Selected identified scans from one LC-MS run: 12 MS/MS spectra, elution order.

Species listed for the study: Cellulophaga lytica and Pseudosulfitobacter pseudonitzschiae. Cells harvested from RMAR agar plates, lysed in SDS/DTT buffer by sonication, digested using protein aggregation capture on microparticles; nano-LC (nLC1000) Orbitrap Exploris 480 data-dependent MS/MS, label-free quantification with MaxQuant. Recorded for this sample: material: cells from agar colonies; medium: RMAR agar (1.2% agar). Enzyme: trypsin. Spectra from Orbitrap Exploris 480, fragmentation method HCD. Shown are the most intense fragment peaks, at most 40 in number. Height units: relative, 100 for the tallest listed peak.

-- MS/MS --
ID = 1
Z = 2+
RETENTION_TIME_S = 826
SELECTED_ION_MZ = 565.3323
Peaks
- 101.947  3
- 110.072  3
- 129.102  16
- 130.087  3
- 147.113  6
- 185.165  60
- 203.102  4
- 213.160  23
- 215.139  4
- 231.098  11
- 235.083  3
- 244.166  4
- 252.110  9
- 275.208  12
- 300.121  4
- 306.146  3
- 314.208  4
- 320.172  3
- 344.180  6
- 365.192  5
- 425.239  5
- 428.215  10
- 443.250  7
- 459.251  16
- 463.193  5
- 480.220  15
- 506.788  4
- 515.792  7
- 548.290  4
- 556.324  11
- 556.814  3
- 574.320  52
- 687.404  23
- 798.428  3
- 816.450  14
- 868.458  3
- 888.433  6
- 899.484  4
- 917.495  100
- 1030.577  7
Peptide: VITELPSDKK, 90%
Formula: C50H88N12O17; Calculated monoisotopic mass: 1128.6390 Da; Precursor mass error: +9.7 ppm; Matched intensity: 84%; Cleavages seen: 7 of 9; Taxon: Cellulophaga lytica; Order taken from the database: P6-D8
What each peak is: y1-H2O = 129.102; y1-NH3 = 130.087; y1 = 147.113; a2 = 185.165; internal TE-CO = 203.102; b2 = 213.160; internal IT = 215.139; internal TE = 231.098; y2 = 275.208; internal PSD = 300.121; b3 = 314.208; internal ITE = 344.180; b4-H2O = 425.239; internal PSDK = 428.215; b4 = 443.250; y8^2 = 459.251; y9-H2O^2 = 506.788; y9^2 = 515.792; parent-NH3^2 = 556.814; y5 = 574.320; y6 = 687.404; y7-H2O = 798.428; y7 = 816.450; y8-H2O = 899.484; y8 = 917.495; y9 = 1030.577

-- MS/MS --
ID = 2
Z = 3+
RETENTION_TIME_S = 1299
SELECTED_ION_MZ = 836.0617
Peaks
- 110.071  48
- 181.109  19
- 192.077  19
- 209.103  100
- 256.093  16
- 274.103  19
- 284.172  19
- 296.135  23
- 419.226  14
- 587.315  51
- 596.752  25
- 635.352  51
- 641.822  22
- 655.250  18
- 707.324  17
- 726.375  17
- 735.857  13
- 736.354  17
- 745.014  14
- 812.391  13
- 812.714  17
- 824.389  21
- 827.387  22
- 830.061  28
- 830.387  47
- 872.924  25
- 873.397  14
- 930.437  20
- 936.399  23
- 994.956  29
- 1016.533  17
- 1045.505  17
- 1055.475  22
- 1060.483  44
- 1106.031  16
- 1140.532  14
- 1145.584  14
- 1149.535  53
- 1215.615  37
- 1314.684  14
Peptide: AHSTGSEDNGVHVGINGTWPASGQK, 90%
Formula: C105H160N34O38; Calculated monoisotopic mass: 2505.1633 Da; Precursor mass error: -0.0 ppm; Matched intensity: 54%; Cleavages seen: 8 of 24; Taxon: Cellulophaga lytica; Order taken from the database: A1-H2, T4-V11, G14-I15, N16-W19, P20-A21, S22-K25
What each peak is: imm H = 110.071; a2 = 181.109; b2 = 209.103; internal GSE-H2O = 256.093; internal GSE = 274.103; b3 = 296.135; y4 = 419.226; y6 = 587.315; b12^2 = 596.752; y14^2 = 726.375; parent-H2O^3 = 830.061; parent-NH3^3 = 830.387; y10 = 1045.505; y22^2 = 1106.031; y23-H2O^2 = 1140.532; y23^2 = 1149.535; y12 = 1215.615; y13 = 1314.684

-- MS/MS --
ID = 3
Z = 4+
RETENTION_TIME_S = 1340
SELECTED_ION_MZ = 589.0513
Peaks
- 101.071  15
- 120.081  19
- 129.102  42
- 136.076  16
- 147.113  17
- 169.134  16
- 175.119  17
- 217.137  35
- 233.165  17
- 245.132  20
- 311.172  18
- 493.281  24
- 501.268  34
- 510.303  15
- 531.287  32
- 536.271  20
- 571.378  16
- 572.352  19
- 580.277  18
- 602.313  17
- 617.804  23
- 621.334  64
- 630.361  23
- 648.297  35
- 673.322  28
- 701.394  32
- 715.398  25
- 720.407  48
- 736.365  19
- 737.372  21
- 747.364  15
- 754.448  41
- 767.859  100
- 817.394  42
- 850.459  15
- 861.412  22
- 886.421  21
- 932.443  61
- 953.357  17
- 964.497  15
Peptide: HIEIQVVGDQYGKAC[+71.0371]HLSER, 90%
Taxon: Cellulophaga lytica
What each peak is: imm Q = 101.071; imm Y = 136.076; y1 = 175.119; b5^2 = 311.172; b4 = 493.281; y9^2 = 536.271; y10^2 = 617.804; b5 = 621.334; y11-NH3^2 = 673.322; b6 = 720.407; y13^2 = 767.859; y14^2 = 817.394; y7 = 886.421

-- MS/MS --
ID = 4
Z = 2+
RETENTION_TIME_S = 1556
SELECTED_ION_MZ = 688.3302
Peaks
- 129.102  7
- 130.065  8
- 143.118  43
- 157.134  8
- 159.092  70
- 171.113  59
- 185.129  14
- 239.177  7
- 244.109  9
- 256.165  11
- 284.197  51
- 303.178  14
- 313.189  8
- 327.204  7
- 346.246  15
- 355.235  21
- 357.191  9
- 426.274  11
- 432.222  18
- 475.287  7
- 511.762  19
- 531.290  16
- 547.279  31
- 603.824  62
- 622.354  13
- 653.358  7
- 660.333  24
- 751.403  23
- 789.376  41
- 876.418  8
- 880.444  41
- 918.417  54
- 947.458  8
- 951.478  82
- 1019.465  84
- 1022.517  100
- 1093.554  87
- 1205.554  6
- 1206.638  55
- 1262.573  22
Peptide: LGWTEEEVEQR, 99%
Formula: C59H90N16O22; Calculated monoisotopic mass: 1374.6416 Da; Precursor mass error: +3.1 ppm; Matched intensity: 39%; Cleavages seen: 9 of 10; Taxon: Cellulophaga lytica; Order taken from the database: Q10-R11
What each peak is: a2 = 143.118; imm W = 159.092; b2 = 171.113; y2 = 303.178; b3 = 357.191; y3 = 432.222; y4 = 531.290; y5 = 660.333; y6 = 789.376; y7 = 918.417; y8 = 1019.465; y9 = 1205.554; y10 = 1262.573
Probable co-eluting peptide: AVLAAAEEFEKAK [z=2] - b3 = 284.197; y3 = 346.246; b4 = 355.235; b5 = 426.274; y4 = 475.287; y5 = 622.354; y6 = 751.403; y7 = 880.444; y8 = 951.478; y9 = 1022.517; y10 = 1093.554; y11 = 1206.638

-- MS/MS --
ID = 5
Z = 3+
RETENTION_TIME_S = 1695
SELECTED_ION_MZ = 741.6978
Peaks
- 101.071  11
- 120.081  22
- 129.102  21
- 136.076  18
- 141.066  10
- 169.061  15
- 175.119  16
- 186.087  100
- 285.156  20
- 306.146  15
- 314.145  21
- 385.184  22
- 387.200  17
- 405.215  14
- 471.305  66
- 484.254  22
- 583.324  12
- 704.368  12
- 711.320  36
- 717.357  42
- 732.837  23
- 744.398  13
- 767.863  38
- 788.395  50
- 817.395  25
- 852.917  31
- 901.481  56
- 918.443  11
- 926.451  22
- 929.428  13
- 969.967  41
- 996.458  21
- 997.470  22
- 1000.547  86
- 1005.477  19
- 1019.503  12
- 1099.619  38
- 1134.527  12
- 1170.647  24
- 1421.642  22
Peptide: ANVSFAVLGTEESC[+71.0371]TGDPAKR, 90%
Taxon: Cellulophaga lytica
What each peak is: imm F = 120.081; b2-NH3 = 169.061; y1 = 175.119; b2 = 186.087; b3 = 285.156; internal SFA = 306.146; internal VSFA = 405.215; y4 = 471.305; y13^2 = 711.320; y7 = 744.398; y14^2 = 767.863; y15^2 = 817.395; y16^2 = 852.917; y8 = 918.443; y17^2 = 926.451; y18^2 = 969.967; y9 = 1005.477; y19^2 = 1019.503; y10 = 1134.527; y13 = 1421.642

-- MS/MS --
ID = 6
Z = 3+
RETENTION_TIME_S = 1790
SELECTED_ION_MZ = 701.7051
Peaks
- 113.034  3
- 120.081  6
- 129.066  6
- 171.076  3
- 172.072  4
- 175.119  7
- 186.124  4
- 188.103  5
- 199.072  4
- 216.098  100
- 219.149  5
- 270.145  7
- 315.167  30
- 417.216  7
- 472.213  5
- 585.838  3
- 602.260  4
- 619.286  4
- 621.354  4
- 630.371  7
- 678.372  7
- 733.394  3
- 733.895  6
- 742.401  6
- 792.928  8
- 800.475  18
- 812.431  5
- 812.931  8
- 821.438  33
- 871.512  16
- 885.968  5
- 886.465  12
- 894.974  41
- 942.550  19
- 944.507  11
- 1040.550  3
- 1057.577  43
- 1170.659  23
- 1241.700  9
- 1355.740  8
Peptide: TNVFGTQNAIDAAVANNVKR, 99%
Formula: C89H147N29O30; Calculated monoisotopic mass: 2102.0869 Da; Precursor mass error: +3.1 ppm; Matched intensity: 90%; Cleavages seen: 14 of 19; Taxon: Cellulophaga lytica; Order taken from the database: T1-N2, V14-A15, N16-K19
What each peak is: imm F = 120.081; y1 = 175.119; a2 = 188.103; b2-NH3 = 199.072; b2 = 216.098; b3 = 315.167; y11^2 = 585.838; y12^2 = 621.354; y5 = 630.371; y13^2 = 678.372; y14-H2O^2 = 733.394; y14-NH3^2 = 733.895; y14^2 = 742.401; y15^2 = 792.928; y7 = 800.475; y16-H2O^2 = 812.431; y16-NH3^2 = 812.931; y16^2 = 821.438; y8 = 871.512; y17-H2O^2 = 885.968; y17-NH3^2 = 886.465; y17^2 = 894.974; y9 = 942.550; y18^2 = 944.507; y10-NH3 = 1040.550; y10 = 1057.577; y11 = 1170.659; y12 = 1241.700; y13 = 1355.740

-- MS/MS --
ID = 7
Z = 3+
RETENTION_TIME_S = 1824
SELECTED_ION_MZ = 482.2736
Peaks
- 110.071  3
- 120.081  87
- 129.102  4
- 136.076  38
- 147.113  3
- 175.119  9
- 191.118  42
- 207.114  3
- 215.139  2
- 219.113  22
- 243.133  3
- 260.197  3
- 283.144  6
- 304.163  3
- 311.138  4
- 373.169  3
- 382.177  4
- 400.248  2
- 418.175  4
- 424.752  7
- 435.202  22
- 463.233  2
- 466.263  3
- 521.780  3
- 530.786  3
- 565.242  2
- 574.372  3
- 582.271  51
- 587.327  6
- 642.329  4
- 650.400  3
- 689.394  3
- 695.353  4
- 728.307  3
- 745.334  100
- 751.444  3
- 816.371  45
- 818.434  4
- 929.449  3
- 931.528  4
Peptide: ASILELEDGITKR, 90%
Formula: C62H109N17O22; Calculated monoisotopic mass: 1443.7933 Da; Precursor mass error: +3.9 ppm; Matched intensity: 7%; Cleavages seen: 7 of 12; Taxon: Cellulophaga lytica; Order taken from the database: A1-I3, G9-K12
What each peak is: y1 = 175.119; y8^2 = 466.263; y9-H2O^2 = 521.780; y9^2 = 530.786; y5 = 574.372; y10^2 = 587.327; y6 = 689.394; y7 = 818.434; y8 = 931.528

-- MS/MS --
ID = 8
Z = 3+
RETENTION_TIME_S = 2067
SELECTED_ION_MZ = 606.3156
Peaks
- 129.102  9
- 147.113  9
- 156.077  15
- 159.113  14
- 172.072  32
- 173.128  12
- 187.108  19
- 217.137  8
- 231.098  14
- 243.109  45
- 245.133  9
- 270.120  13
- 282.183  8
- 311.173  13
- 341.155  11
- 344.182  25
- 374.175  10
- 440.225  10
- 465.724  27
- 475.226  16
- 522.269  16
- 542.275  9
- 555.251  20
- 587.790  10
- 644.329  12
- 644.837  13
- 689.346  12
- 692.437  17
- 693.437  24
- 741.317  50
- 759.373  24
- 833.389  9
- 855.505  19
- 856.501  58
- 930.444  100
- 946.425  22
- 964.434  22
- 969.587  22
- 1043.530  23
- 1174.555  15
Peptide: VSITELMLPSHSNFGGK, 99%
Formula: C80H129N21O25S; Calculated monoisotopic mass: 1815.9189 Da; Precursor mass error: +3.3 ppm; Matched intensity: 42%; Cleavages seen: 9 of 16; Taxon: Cellulophaga lytica; Order taken from the database: V1-S2, T4-E5, S10-S12, N13-G16
What each peak is: y1-H2O = 129.102; y1 = 147.113; a2 = 159.113; b2 = 187.108; b3-H2O = 282.183; internal ITE = 344.182; internal ELM = 374.175; y9^2 = 465.724; y5 = 522.269; y11^2 = 587.790; y12^2 = 644.329; y12^2 iso1 = 644.837; y14^2 = 759.373; y8 = 833.389; y9 = 930.444; y10 = 1043.530; y11 = 1174.555

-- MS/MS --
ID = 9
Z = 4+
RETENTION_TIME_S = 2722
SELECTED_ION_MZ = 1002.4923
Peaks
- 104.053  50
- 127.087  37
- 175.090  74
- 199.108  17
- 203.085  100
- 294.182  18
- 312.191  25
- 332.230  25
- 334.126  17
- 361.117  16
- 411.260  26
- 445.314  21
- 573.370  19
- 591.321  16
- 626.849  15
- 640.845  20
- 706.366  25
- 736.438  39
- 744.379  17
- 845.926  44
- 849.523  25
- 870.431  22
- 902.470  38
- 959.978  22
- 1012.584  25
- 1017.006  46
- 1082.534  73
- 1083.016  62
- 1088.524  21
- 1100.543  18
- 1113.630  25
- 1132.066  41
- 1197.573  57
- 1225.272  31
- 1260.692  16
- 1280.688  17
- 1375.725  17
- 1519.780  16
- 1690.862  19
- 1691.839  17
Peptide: AMMPTLVGLDKENNVMVMNDLGNGSDFTYLYQLGKK, 99%
Formula: C175H280N44O55S4; Calculated monoisotopic mass: 4005.9349 Da; Precursor mass error: +1.3 ppm; Matched intensity: 80%; Cleavages seen: 20 of 35; Taxon: Cellulophaga lytica; Order taken from the database: A1-M2, P4-V7, G8-V15, G22-N23, G24-S25, G34-K36
What each peak is: imm M = 104.053; a2 = 175.090; internal PT = 199.108; b2 = 203.085; internal PTL-H2O = 294.182; internal PTL = 312.191; y3 = 332.230; b3 = 334.126; internal MND = 361.117; internal PTLV = 411.260; y4 = 445.314; y5 = 573.370; y6 = 736.438; b7 = 744.379; y15^2 = 845.926; y7 = 849.523; y16^2 = 902.470; y17^2 = 959.978; y8 = 1012.584; y18^2 = 1017.006; y19^2 = 1082.534; y29^3 = 1088.524; y9 = 1113.630; y20^2 = 1132.066; y21^2 = 1197.573; y33^3 = 1225.272; y10 = 1260.692; y11 = 1375.725; y13 = 1519.780; y15 = 1690.862

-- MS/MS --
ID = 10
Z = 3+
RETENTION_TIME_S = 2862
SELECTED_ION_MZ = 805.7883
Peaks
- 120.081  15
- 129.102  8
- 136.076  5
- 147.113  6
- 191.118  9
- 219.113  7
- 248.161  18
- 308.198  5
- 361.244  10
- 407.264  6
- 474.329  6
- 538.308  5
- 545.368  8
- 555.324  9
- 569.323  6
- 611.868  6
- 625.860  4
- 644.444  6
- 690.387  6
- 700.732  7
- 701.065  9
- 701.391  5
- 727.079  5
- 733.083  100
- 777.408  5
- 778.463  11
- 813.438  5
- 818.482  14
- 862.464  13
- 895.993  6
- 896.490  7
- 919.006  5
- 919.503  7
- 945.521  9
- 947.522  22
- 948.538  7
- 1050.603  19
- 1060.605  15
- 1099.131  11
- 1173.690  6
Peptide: FAPPLVMTKEQLLEC[+71.0371]VAIITK, 90%
Taxon: Cellulophaga lytica
What each peak is: imm F = 120.081; y1-H2O = 129.102; y1 = 147.113; a2 = 191.118; b2 = 219.113; y2 = 248.161; internal PPL = 308.198; y3 = 361.244; internal PPLV = 407.264; y4 = 474.329; internal PPLVM = 538.308; y5 = 545.368; y6 = 644.444; y18^3 = 700.732; y18^3 iso1 = 701.065; y19^3 = 733.083; y7 = 818.482; y15^2 = 895.993; y15^2 iso1 = 896.490; y16^2 = 945.521; y8 = 947.522; y18^2 = 1050.603; y9 = 1060.605; y19^2 = 1099.131; y10 = 1173.690

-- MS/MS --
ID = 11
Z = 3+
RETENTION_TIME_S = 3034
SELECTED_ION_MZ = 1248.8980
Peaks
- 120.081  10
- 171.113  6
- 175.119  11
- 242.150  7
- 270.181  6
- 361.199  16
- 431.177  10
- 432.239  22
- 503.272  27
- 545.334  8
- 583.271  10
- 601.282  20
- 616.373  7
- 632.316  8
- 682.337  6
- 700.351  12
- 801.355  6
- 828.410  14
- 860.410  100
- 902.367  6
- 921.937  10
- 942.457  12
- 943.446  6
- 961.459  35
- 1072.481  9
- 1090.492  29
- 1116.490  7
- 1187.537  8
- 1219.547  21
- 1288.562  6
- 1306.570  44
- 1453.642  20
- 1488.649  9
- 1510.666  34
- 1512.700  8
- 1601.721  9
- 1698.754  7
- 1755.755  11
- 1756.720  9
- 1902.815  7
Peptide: VAVSEDVQNC[+71.0371]ADEGIQIFGGMGFSEETPMEAAWR, 90%
Taxon: Cellulophaga lytica
What each peak is: imm F = 120.081; b2 = 171.113; y1 = 175.119; internal IQ = 242.150; b3 = 270.181; y2 = 361.199; internal VSED = 431.177; y3 = 432.239; y4 = 503.272; b6-H2O = 583.271; b6 = 601.282; y5 = 632.316; b7-H2O = 682.337; b7 = 700.351; b8 = 828.410; y7 = 860.410; b9 = 942.457; y8-H2O = 943.446; y8 = 961.459; y19^2 = 1072.481; y9 = 1090.492; b10 = 1116.490; b11 = 1187.537; y10 = 1219.547; y11-H2O = 1288.562; y11 = 1306.570; y12 = 1453.642; b14 = 1488.649; y13 = 1510.666; b15 = 1601.721; y16 = 1755.755; y17 = 1902.815

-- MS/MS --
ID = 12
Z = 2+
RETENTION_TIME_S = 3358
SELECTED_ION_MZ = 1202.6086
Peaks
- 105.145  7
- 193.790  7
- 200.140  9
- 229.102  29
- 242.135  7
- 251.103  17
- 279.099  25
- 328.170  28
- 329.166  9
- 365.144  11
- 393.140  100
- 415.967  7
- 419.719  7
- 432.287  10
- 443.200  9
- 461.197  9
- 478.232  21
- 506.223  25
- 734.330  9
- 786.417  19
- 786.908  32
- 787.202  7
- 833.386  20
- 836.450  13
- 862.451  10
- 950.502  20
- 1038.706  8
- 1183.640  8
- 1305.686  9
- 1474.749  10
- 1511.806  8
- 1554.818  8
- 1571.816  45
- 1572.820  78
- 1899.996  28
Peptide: DYNIPMVPGIEEAITDVDLATK, 90%
Formula: C106H170N24O37S; Calculated monoisotopic mass: 2403.1879 Da; Precursor mass error: +6.1 ppm; Matched intensity: 70%; Cleavages seen: 8 of 21; Taxon: Cellulophaga lytica; Order taken from the database: D1-Y2, P5-M6, G9-I14, T15-D18, L19-K22
What each peak is: internal PM = 229.102; a2 = 251.103; b2 = 279.099; internal PMV = 328.170; a3 = 365.144; b3 = 393.140; y4 = 432.287; a4 = 478.232; b4 = 506.223; b6 = 734.330; y15^2 = 786.417; b7 = 833.386; y8 = 862.451; y14 = 1474.749; y15-NH3 = 1554.818; y15 = 1571.816; y15 iso1 = 1572.820